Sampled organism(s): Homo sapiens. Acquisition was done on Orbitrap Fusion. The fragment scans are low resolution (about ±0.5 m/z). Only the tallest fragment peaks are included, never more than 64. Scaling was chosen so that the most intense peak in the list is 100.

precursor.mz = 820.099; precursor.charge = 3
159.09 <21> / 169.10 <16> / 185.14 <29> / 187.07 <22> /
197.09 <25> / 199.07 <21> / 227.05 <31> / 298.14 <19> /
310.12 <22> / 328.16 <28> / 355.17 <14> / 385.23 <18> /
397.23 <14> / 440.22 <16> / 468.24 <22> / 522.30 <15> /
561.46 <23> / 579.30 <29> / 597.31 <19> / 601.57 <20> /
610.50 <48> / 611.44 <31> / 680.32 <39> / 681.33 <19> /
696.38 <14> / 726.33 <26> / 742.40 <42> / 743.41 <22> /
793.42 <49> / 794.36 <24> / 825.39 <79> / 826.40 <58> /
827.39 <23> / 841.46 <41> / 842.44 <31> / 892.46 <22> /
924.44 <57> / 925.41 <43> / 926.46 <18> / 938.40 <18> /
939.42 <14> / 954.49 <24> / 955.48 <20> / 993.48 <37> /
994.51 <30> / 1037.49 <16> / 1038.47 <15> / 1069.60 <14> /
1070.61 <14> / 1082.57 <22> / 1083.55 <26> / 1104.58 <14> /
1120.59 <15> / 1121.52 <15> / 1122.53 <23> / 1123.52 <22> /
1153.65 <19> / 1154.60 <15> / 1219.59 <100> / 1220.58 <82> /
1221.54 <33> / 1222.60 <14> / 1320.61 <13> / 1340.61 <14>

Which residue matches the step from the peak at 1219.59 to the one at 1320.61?
Observed difference: 101.02. Matching residue: threonine (T). Residue mass: 101.05.

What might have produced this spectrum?
VPAEGLEEVLTTPETVLTGHTEK[+8.0142], 99%

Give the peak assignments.
a2+ = 169.10, b2+ = 197.09, y3+ = 385.23, b4+ = 397.23, y4+ = 522.30, y5+ = 579.30, y11++ = 610.50, y6+ = 680.32, y6+ iso1 = 681.33, b7+ = 696.38, y7+ = 793.42, y7+ iso1 = 794.36, b8+ = 825.39, y8+ = 892.46, b9+ = 924.44, y9+ = 993.48, b10+ or b20++ = 1037.49, y10-H2O+ = 1104.58, b11-H2O+ = 1120.59, y10+ = 1122.53, y11+ = 1219.59, y11+ iso1 = 1220.58, y12+ = 1320.61

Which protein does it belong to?
Coronin-7 (CORO7, P57737), residues 574 to 596.

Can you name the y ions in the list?
y3, y4, y5, y6, y7, y8, y9, y10, y11 and y12.

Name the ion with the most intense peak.
It is y11+ at m/z 1219.59: the last 11 residues (PETVLTGHTEK), charge 1+.

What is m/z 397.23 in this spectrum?
The ion b4+ gives the peak at m/z 397.23; it corresponds to the first 4 residues (VPAE), charge 1+.